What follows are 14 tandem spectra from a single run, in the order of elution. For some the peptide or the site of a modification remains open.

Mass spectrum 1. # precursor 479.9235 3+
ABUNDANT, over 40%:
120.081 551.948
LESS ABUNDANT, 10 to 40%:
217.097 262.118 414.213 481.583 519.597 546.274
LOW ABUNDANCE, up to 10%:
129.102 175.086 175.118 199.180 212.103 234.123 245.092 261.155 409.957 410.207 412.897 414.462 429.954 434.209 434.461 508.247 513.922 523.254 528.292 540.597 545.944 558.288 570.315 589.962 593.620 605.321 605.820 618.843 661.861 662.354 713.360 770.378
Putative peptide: GGSPTAHDRILASR, 0.90
Chemical formula: C59H100N22O20 | Monoisotopic mass: 1436.7484 Da | Explained intensity: 6% | Residues whose order the peaks leave open: T5-S13
Peak annotations:
- y(1), 175.118
- y(11)+++, 412.897
- y(10)++, 570.315
- y(11)++, 618.843
- y(12)++, 662.354

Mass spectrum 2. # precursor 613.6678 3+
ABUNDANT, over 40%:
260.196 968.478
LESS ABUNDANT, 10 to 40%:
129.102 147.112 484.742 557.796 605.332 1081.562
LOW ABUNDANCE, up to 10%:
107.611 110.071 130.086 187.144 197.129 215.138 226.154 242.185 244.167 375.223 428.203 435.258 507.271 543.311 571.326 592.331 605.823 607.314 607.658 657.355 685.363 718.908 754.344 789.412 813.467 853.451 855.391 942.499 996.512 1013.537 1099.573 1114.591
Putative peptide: ATETPKAAEAPKAVETPK, 0.60; something unlisted, 0.40
Peak annotations:
- y(1)-H2O, 129.102
- y(1)-NH3, 130.086
- y(1), 147.112
- y(2)-H2O, 226.154
- y(2), 244.167
- y(8)++, 435.258
- precursor-H2O+++, 607.658
- y(14)++, 718.908
- b(16)-H2O++, 789.412
Further peaks fit a co-eluting peptide: ITAERNPADLK (2+), giving b(2) 215.138, y(2) 260.196, y(3) 375.223, y(5) 543.311, y(6) 657.355, b(6) 685.363, b(8) 853.451, y(8) 942.499, b(9) 968.478, y(9) 1013.537, b(10) 1081.562, y(10) 1114.591

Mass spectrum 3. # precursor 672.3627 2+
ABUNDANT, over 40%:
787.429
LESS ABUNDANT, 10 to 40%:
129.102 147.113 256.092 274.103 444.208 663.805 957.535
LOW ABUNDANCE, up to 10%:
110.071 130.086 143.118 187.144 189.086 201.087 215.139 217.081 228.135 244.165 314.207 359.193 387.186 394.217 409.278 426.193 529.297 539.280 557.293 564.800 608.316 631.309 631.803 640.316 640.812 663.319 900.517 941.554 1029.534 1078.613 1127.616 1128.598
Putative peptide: DTGIGIPASEQKK, 0.99
Chemical formula: C57H98N16O21 | Monoisotopic mass: 1342.7092 Da | Explained intensity: 68% | Residues whose order the peaks leave open: D1-T2, P7-K12
Peak annotations:
- y(1)-H2O, 129.102
- y(1)-NH3, 130.086
- y(1), 147.113
- a(2), 189.086
- b(2), 217.081
- int(GIG), 228.135
- b(3)-H2O, 256.092
- b(3), 274.103
- a(4), 359.193
- b(4), 387.186
- y(7)++, 394.217
- b(5)-H2O, 426.193
- b(5), 444.208
- a(6), 529.297
- b(6)-H2O, 539.280
- b(6), 557.293
- y(7), 787.429
- y(8), 900.517
- y(9), 957.535

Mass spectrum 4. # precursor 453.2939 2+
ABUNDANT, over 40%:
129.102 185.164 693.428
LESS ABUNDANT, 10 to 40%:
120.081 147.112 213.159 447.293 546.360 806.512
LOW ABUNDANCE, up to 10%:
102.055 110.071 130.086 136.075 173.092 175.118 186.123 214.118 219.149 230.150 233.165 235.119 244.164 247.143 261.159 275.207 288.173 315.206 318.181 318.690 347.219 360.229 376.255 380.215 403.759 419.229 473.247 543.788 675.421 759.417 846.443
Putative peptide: VLFVATKK, 0.99
Chemical formula: C44H76N10O10 | Monoisotopic mass: 904.5746 Da | Explained intensity: 86% | Residues whose order the peaks leave open: none
Peak annotations:
- imm F, 120.081
- y(1)-H2O, 129.102
- y(1)-NH3, 130.086
- y(1), 147.112
- int(AT), 173.092
- a(2), 185.164
- b(2), 213.159
- int(FV-CO), 219.149
- int(TK), 230.150
- int(LF-CO), 233.165
- int(FV), 247.143
- int(LF), 261.159
- y(2), 275.207
- int(FVA), 318.181
- y(6)++, 347.219
- b(3), 360.229
- y(3), 376.255
- y(7)++, 403.759
- int(FVAT), 419.229
- y(4), 447.293
- y(5), 546.360
- y(6)-H2O, 675.421
- y(6), 693.428
- y(7), 806.512

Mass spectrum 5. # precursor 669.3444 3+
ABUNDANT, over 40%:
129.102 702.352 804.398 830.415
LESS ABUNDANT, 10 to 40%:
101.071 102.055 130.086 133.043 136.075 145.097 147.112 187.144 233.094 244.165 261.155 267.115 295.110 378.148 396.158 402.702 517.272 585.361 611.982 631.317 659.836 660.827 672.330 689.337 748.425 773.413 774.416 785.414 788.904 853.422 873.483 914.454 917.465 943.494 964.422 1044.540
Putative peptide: TAKEFNEEVKNIDGAVNK, 0.90
Chemical formula: C86H140N24O31 | Monoisotopic mass: 2005.0116 Da | Explained intensity: 31% | Organism: Bacteroides intestinalis | Residues whose order the peaks leave open: T1-A2, F5-I12, D13-V16
Peak annotations:
- imm E, 102.055
- y(1)-H2O, 129.102
- y(1)-NH3, 130.086
- a(2), 145.097
- y(1), 147.112
- y(2), 261.155
- y(16)+++, 611.982
- b(12)++, 702.352
- y(14)++, 788.904
- y(15)++, 853.422
- y(16)++, 917.465

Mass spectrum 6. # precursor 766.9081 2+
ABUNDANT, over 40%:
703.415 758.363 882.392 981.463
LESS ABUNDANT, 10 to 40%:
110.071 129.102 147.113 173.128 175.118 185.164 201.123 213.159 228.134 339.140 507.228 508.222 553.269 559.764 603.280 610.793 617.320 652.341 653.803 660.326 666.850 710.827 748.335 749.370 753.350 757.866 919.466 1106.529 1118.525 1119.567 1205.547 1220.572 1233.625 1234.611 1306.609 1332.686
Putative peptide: SIVNSISLKEGEEK, 0.90
Chemical formula: C65H113N17O25 | Monoisotopic mass: 1531.8094 Da | Explained intensity: 21% | Residues whose order the peaks leave open: S1-I2, S5-I6, S7-E13
Peak annotations:
- y(1)-H2O, 129.102
- y(1), 147.113
- a(2), 173.128
- b(2), 201.123
- y(11)++, 617.320
- y(12)++, 666.850
- y(8), 919.466
- y(10), 1119.567
- y(11), 1233.625
- y(12), 1332.686

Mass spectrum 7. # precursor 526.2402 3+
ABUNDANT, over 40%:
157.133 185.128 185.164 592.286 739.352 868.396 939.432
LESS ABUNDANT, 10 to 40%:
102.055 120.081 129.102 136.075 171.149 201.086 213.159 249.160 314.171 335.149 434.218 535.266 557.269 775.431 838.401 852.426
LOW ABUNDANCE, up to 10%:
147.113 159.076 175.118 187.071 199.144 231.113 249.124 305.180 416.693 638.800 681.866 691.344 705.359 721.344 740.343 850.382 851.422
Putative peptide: GGGEYGEDWHIAGTK, 0.90
Chemical formula: C69H97N19O24 | Monoisotopic mass: 1575.6954 Da | Explained intensity: 9% | Residues whose order the peaks leave open: G1-E4, G6-A12, G13-T14
Peak annotations:
- imm E, 102.055
- y(1)-H2O, 129.102
- imm Y, 136.075
- y(1), 147.113
- y(3), 305.180
- y(10)++, 557.269
- y(11)++, 638.800
Further peaks fit a co-eluting peptide: IAEFGTVC(cam)R (2+), giving y(1) 175.118, b(2) 185.128, b(3) 314.171, y(2) 335.149, y(3) 434.218, y(4) 535.266, y(5) 592.286, y(6) 739.352, y(7) 868.396, y(8) 939.432

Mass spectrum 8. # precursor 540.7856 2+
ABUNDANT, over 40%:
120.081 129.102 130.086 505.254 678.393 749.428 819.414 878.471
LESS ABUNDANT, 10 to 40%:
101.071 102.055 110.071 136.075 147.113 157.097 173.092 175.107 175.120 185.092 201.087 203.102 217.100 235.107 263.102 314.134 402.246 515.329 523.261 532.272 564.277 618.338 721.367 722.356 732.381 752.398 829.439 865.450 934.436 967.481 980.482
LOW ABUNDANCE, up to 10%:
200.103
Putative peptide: TTEAYINLR, 0.99
Chemical formula: C47H77N13O16 | Monoisotopic mass: 1079.5611 Da | Explained intensity: 38% | Residues whose order the peaks leave open: N7-L8
Peak annotations:
- imm E, 102.055
- imm Y, 136.075
- a(2), 175.107
- y(1), 175.120
- b(2)-H2O, 185.092
- b(2), 203.102
- b(3)-H2O, 314.134
- y(3), 402.246
- y(4), 515.329
- precursor-NH3++, 532.272
- y(5), 678.393
- y(6), 749.428
- y(7), 878.471
Further peaks fit a co-eluting peptide: FDSNIGC(cam)IR (2+), giving b(2) 263.102, y(4) 505.254, y(5) 618.338, y(6) 732.381, y(7) 819.414, y(8) 934.436

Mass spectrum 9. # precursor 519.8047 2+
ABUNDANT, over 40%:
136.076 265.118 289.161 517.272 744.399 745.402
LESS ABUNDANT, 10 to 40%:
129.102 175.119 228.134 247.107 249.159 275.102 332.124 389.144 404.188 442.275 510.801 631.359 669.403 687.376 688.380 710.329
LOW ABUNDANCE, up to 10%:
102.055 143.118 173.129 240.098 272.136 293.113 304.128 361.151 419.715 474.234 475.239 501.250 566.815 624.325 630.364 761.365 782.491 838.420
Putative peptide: QQLNIPVAR, 0.90
Chemical formula: C45H79N15O13 | Monoisotopic mass: 1037.5982 Da | Explained intensity: 11% | Residues whose order the peaks leave open: N4-I5, P6-A8
Peak annotations:
- y(1), 175.119
- b(2)-NH3, 240.098
- y(4), 442.275
- precursor-H2O++, 510.801
- y(6), 669.403
- y(7), 782.491
Further peaks fit a co-eluting peptide: EYGGLLDNR (2+), giving y(2) 289.161, b(2) 293.113, y(3) 404.188, y(4) 517.272, y(6) 687.376, y(7) 744.399

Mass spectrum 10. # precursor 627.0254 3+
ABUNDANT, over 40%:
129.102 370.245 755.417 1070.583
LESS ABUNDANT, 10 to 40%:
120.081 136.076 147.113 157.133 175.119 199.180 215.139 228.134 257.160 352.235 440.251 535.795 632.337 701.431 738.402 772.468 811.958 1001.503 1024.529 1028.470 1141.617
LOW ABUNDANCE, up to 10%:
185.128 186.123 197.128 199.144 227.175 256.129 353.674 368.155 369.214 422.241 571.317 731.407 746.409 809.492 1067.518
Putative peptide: AGKLPGTLAPELVEKAER, 0.90
Chemical formula: C83H143N23O26 | Monoisotopic mass: 1878.0575 Da | Explained intensity: 66% | Residues whose order the peaks leave open: A1-K3, P5-L8, P10-L12, E14-E17
Peak annotations:
- b(3)-H2O++, 120.081
- int(LA-CO), 157.133
- y(1), 175.119
- int(LA), 185.128
- int(GK), 186.123
- int(TL-H2O), 197.128
- int(TL), 215.139
- int(PGT), 256.129
- b(3), 257.160
- b(4)-H2O, 352.235
- int(LPGT), 369.214
- b(4), 370.245
- int(PGTLA), 440.251
- y(9)++, 535.795
- y(10)++, 571.317
- y(5), 632.337
- y(6), 731.407
- y(14)-H2O++, 746.409
- y(14)++, 755.417
- b(9), 809.492
- y(15)++, 811.958
- y(9), 1070.583
- y(10), 1141.617

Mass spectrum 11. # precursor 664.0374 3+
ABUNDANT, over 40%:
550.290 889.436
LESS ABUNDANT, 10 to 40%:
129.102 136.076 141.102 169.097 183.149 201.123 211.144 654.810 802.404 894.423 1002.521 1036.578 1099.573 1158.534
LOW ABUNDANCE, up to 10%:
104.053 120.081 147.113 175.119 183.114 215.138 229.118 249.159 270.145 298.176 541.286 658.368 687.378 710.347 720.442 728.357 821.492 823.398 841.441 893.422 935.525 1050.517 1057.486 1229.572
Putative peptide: ELKDQNILTNTGLFQKK, 0.90
Chemical formula: C88H148N24O28 | Monoisotopic mass: 1989.0895 Da | Explained intensity: 14% | Residues whose order the peaks leave open: E1-N6, G12-K16
Peak annotations:
- imm F, 120.081
- y(1)-H2O, 129.102
- y(1), 147.113
- a(2), 215.138
- b(6)-H2O, 710.347
- y(6), 720.442
- b(6), 728.357
- y(7), 821.492
- b(7), 841.441
- y(8), 935.525
- y(9), 1036.578
Further peaks fit a co-eluting peptide: EVPLSDAEQAIR (2+), giving y(1) 175.119, b(2) 229.118, y(6) 687.378, y(7) 802.404, y(8) 889.436, y(9) 1002.521, y(10) 1099.573

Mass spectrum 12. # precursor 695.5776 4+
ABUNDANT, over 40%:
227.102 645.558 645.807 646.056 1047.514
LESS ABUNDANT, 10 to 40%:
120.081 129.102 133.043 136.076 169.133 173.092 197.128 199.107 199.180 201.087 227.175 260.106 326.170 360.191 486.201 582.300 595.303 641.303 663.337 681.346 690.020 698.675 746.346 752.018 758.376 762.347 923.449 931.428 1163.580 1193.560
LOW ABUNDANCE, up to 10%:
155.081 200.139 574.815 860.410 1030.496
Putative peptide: EAPEVC(cam)PAC(cam)LHPQAYFEVKKENY, 0.60; something unlisted, 0.40
Peak annotations:
- imm F, 120.081
- imm C(cam), 133.043
- imm Y, 136.076
- a(2), 173.092
- b(2), 201.087
- int(PEV), 326.170
- int(PEVC(cam)), 486.201
- y(21)++++, 645.558
- y(21)++++ M+1, 645.807
- y(21)++++ M+2, 646.056
- y(17)+++, 698.675
- y(18)+++, 752.018
- y(12)++, 758.376
- y(21)+++, 860.410
- y(17)++, 1047.514

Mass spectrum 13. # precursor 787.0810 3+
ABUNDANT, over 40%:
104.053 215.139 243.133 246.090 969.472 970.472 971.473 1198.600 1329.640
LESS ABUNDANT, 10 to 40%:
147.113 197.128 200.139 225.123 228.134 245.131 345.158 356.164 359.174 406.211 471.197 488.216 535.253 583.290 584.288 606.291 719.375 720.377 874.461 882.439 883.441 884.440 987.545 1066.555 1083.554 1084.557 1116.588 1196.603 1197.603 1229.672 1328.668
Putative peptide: NIPFVALVGENEMNENKVTLK, 0.60; something unlisted, 0.40
Peak annotations:
- imm M, 104.053
- y(1), 147.113
- a(2), 200.139
- b(2), 228.134
- y(19)++, 1066.555
Further peaks fit a co-eluting peptide: MNVLELSEQEIIR (2+), giving b(2) 246.090, b(3) 345.158, y(7) 874.461, y(8) 987.545, y(9) 1116.588, y(10) 1229.672

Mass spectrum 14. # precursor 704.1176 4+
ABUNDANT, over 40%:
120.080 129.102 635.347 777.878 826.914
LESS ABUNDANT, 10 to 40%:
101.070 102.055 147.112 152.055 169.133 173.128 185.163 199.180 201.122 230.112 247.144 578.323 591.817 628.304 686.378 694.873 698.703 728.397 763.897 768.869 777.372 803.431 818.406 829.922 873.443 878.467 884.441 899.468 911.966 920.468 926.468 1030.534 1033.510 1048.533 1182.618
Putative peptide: LFQMHSNKQNPVEVIGAGDIGAGVGFK, 0.90
Chemical formula: C125H197N35O37S | Monoisotopic mass: 2812.4330 Da | Explained intensity: 52% | Residues whose order the peaks leave open: L1-E13, G18-D19, A22-F26
Peak annotations:
- imm Q, 101.070
- imm E, 102.055
- imm F, 120.080
- y(1)-H2O, 129.102
- y(1), 147.112
- y(6), 578.323
- y(7), 635.347
- b(13)-NH3++, 768.869
- b(13)++, 777.372
- b(13)++ M+1, 777.878
- b(14)-NH3++, 818.406
- b(14)++, 826.914
- b(16)++, 911.966
- y(10), 920.468
- y(12)-H2O, 1030.534
- b(19)++, 1033.510
- y(12), 1048.533

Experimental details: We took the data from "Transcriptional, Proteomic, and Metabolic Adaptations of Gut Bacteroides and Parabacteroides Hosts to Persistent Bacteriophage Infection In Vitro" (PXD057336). Protease: trypsin. Measured on Orbitrap Exploris 480 (HCD).